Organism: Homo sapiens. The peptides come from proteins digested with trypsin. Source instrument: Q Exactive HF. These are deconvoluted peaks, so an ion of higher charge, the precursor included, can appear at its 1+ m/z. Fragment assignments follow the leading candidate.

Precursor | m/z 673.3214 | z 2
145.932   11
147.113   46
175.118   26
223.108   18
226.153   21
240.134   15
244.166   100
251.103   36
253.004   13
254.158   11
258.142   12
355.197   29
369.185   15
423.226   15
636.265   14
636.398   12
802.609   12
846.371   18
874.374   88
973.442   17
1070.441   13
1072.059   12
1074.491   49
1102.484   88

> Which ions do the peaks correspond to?
* 147.113 = y1+
* 226.153 = y2-H2O+
* 244.166 = y2+
* 254.158 = b2+
* 355.197 = y3-H2O+
* 369.185 = b3+
* 874.374 = b8+
* 973.442 = b9+
* 1074.491 = a10+
* 1102.484 = b10+

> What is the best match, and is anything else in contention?
1. RPDSSAMEVEPK - 99%

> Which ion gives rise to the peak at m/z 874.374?
m/z 874.374 represents b8+, namely the first 8 residues (RPDSSAME), charge 1+.